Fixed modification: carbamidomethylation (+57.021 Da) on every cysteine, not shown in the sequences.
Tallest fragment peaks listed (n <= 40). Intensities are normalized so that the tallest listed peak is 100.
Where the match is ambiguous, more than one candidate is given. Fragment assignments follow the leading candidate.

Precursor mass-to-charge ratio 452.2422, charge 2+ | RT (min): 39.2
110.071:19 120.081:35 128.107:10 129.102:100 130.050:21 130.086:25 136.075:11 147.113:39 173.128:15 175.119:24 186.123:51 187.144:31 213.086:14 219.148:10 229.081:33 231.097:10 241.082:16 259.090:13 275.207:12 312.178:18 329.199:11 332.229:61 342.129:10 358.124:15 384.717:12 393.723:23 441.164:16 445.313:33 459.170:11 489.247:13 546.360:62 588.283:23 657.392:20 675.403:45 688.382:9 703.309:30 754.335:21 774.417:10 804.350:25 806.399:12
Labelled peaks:
m/z 129.102: y1-H2O
m/z 130.086: y1-NH3
m/z 147.113: y1
m/z 186.123: internal GK
m/z 213.086: internal ET-H2O
m/z 229.081: b2
m/z 231.097: internal ET
m/z 241.082: internal EE-H2O
m/z 259.090: internal EE
m/z 275.207: y2
m/z 329.199: y6-H2O 2+
m/z 332.229: y3
m/z 358.124: b3
m/z 393.723: y7-H2O 2+
m/z 441.164: b4-H2O
m/z 445.313: y4
m/z 459.170: b4
m/z 546.360: y5
m/z 657.392: y6-H2O
m/z 675.403: y6
Suggested sequence: [Acetyl]-GEETIGKK
Assignment confidence: 0.99
Not ruled out: none
Elemental formula: C38H66N10O15 | Calculated monoisotopic mass: 902.4709 Da | Error: -1.2 ppm | Share of listed intensity explained: 63% | Bonds covered: 6 of 7 | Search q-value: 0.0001

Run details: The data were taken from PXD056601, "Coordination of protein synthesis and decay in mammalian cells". The sample was prepared from Mus musculus. Peptides were generated by digestion with trypsin. Spectra from Orbitrap Exploris 480, fragmentation method HCD.